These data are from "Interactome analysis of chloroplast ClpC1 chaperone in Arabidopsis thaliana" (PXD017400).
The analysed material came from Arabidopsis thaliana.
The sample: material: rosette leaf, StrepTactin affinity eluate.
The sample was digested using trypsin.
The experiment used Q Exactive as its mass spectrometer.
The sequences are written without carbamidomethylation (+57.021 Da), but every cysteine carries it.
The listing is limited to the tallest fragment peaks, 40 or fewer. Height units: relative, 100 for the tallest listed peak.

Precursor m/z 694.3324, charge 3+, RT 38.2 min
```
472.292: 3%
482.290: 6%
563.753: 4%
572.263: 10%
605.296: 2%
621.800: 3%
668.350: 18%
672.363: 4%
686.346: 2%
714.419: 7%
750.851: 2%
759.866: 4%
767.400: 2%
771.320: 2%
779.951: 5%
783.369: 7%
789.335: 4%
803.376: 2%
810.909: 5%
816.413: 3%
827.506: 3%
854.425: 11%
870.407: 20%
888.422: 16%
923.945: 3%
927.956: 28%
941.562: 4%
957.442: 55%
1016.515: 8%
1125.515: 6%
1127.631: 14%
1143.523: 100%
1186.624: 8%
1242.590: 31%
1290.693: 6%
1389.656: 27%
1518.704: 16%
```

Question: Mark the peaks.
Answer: 482.290 (y4), 668.350 (y6 +GE), 783.369 (y7 +D), 870.407 (y8 +S), 957.442 (y9 +S), 1143.523 (y10 +W), 572.263 (y10++), 1242.590 (y11 +V), 621.800 (y11++), 1389.656 (y12 +F), 1518.704 (y13 +E), 759.866 (y13++), 923.945 (y17++), 1125.515 (y10-H2O), 563.753 (y10-NH3++), 750.851 (y13-H2O++)

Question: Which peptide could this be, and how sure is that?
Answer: SFGSALEFVWSSDGEHAVR (high, 99%)

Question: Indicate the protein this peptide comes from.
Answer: Coatomer subunit beta'-1 (At1g79990, Q9CAA0), residues 387 to 405; number of other genes with the same peptide: 3.

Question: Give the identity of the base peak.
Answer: m/z 1143.523, ion y10, the last 10 residues (WSSDGEHAVR), charge 1+.

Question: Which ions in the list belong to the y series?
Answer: y4, y6, y7, y8, y9, y10, y11, y12, y13 and y17.

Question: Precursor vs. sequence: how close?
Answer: Error +5.0 ppm vs. calculated m/z 694.3289.